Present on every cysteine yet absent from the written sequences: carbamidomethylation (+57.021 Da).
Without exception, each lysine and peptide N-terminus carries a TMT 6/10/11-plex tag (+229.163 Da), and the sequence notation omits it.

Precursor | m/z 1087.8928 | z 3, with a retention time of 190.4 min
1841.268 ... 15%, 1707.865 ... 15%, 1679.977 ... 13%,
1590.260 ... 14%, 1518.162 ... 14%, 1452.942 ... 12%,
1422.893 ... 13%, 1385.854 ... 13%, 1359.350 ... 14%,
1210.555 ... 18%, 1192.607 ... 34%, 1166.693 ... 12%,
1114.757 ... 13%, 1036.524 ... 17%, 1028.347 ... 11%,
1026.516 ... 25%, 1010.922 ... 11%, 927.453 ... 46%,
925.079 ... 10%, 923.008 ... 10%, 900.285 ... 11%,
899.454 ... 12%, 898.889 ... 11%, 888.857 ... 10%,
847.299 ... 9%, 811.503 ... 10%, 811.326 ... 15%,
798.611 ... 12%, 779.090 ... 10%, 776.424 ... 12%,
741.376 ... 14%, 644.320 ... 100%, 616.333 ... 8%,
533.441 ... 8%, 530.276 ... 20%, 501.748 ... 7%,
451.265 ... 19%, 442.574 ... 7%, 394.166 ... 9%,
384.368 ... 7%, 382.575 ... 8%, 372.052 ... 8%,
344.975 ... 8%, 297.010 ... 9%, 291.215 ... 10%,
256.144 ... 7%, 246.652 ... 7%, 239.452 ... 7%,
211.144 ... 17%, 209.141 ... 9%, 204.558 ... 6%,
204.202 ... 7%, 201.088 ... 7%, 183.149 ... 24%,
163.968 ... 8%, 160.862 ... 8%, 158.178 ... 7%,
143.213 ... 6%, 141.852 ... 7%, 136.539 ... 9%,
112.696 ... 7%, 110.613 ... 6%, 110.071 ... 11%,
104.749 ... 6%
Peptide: GENNPWVTPIAEQYQLGVSHVFDYIR
Posterior probability: 90%
Mods: only the fixed ones; Share of listed intensity explained: 37%; Species: Mytilus galloprovincialis; Neutral mass: 3260.657 Da
Peak labels: imm(H) (110.071) | y3 (451.265) | b3 (530.276) | b4 (644.320) | b5 (741.376) | a6 (899.454) | b6 (927.453) | b7 (1026.516) | y8 (1036.524) | y10 (1192.607) | y14-NH3 (1707.865)

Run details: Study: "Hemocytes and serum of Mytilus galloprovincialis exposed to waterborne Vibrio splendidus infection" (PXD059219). The material is from Mytilus galloprovincialis. The sample: run type: fraction series; material: hemocytes; tmt mix: 5 control and 5 Vibrio splendidus infected pools; fraction: high pH fraction 6. For digestion, trypsin was used. The experiment used LTQ Orbitrap Elite as its mass spectrometer.